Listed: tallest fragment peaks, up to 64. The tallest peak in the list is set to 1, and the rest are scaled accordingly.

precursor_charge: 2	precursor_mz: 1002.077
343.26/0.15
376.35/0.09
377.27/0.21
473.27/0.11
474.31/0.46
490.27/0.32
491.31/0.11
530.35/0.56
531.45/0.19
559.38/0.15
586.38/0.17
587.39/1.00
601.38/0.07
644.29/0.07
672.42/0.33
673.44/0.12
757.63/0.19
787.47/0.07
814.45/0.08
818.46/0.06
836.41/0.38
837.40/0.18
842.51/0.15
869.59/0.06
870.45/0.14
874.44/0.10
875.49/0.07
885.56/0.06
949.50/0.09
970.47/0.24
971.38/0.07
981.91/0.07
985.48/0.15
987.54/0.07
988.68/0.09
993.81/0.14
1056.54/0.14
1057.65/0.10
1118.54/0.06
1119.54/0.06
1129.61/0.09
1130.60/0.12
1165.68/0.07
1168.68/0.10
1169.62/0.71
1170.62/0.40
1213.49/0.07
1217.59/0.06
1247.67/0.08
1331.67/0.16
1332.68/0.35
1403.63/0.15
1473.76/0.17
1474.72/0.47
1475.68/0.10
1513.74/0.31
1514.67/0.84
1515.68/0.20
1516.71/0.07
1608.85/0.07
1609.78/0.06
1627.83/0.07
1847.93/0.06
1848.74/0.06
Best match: [TMT6plex]-FIPGLQMLSDAAPGK[TMT6plex] [99%]
Monoisotopic mass: 2002.1327 Da | Matched intensity: 44% | Bonds covered: 12 of 14 | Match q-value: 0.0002 | Protein's organism: Mus musculus | Measured neutral mass: 2002.139 Da | Stretches of unproven order: L5-Q6, P13-G14
Fragment matches: y1 376.35, b1 377.27, b2-NH3 473.27, b2 490.27, b2 M+1 491.31, y3 530.35, y3 M+1 531.45, a3 559.38, b3 587.39, y4 601.38, b4 644.29, y5 672.42, y5 M+1 673.44, y13 2+ or b5 757.63, y6 787.47, y14 2+ 814.45, y7 874.44, y7 M+1 875.49, b6 885.56, y8-NH3 970.47, y8-NH3 M+1 971.38, y8 987.54, y9 1118.54, b8 1129.61, b10 1331.67, b12 1473.76, y13 1513.74, y14-H2O 1608.85, b14 1627.83

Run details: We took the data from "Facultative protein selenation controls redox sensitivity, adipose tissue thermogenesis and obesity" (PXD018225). The sample material stems from Mus musculus. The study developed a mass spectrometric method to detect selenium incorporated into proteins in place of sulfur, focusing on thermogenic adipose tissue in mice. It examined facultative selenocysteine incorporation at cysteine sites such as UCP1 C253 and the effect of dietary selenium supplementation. Enzyme used for proteolysis: trypsin. Acquisition: CID on LTQ Orbitrap Velos. Fragments were measured at unit resolution, so match them within 0.5 m/z.